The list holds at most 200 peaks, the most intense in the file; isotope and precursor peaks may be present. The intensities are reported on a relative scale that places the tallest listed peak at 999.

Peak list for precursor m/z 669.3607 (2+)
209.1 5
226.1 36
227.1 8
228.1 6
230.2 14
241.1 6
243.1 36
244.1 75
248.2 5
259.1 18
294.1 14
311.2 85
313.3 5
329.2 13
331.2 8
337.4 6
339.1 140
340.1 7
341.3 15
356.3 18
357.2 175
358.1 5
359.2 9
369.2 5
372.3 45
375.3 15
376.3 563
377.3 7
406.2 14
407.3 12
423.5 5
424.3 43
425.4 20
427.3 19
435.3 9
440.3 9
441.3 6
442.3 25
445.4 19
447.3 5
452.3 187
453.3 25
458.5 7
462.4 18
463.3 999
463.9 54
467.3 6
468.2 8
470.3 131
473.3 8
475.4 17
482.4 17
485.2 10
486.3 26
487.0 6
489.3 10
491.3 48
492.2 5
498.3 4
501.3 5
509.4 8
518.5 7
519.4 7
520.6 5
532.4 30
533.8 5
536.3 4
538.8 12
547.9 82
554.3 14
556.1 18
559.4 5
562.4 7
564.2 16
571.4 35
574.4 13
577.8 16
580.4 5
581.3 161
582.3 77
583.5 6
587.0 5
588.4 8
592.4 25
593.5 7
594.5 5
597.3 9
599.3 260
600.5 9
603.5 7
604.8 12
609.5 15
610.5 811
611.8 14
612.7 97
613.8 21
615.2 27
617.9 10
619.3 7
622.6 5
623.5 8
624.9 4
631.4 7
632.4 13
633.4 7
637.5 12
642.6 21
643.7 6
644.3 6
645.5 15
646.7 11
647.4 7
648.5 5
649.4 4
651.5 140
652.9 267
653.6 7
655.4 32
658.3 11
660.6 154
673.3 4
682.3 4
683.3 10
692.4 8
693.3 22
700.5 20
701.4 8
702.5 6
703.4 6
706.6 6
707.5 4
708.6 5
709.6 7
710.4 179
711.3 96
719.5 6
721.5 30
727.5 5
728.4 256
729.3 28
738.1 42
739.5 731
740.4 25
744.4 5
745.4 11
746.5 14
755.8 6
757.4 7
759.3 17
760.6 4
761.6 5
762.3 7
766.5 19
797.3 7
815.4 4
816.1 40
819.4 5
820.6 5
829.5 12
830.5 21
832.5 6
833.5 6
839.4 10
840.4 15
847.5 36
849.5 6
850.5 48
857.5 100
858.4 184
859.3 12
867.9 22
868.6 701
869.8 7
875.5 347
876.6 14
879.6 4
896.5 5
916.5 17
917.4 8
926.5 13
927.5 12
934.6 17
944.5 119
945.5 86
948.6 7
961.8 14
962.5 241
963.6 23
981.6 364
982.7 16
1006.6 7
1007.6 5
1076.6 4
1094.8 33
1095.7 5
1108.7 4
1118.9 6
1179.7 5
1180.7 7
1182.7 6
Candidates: {"ENILEEFSK[TMT6plex]": "99%"}
Modifications: a TMT 6/10/11-plex tag on K9
Chemical formula: C57[13C]4H97N12[15N]O20
Calculated monoisotopic mass: 1336.7077 Da
Error: -0.7 ppm
Cleavages seen: 7 of 8
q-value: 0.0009
Protein match: Heterogeneous nuclear ribonucleoprotein R (HNRNPR, O43390)
Location: 260-268
Neutral mass: 1336.707 Da
Order not shown by the fragments: E1-N2
Marked peaks: y2 at 463.3, y3 at 610.5, y4 at 739.5, y5 at 868.6, y1 at 376.3, y6 at 981.6, b7 at 875.5, b5 at 599.3, b6 at 728.4, b8 at 962.5, b4-H2O at 452.3, b7-NH3 at 858.4, b6-H2O at 710.4, b3 at 357.2, b5-H2O at 581.3, precursor-H2O(2+) at 660.6, b3-H2O at 339.1, b4 at 470.3, b8-H2O at 944.5, b7-H2O at 857.5, y7(2+) at 547.9, b2 at 244.1, y5-H2O at 850.5, y6(2+) at 491.3, a7 at 847.5, b2-H2O at 226.1, a5 at 571.4, y7 at 1094.8, y4-H2O at 721.5, b6 iso1 at 729.3, y4 iso1 at 740.4, y3-H2O at 592.4, a4 at 442.3, y6 iso1 at 982.7, b7 iso1 at 876.6, b7-NH3 iso1 at 859.3, b5 iso1 at 600.5, y1 iso1 at 377.3, y3-H2O iso1 at 593.5, b3 iso1 at 358.1, y7 iso1 at 1095.7

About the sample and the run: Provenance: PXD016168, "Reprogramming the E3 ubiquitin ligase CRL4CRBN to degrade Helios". The material is from Homo sapiens. Digestion of the proteins employed trypsin. Recorded with CID fragmentation (instrument: Orbitrap Fusion Lumos). Fragment masses are of low resolution, good to about 0.5 m/z.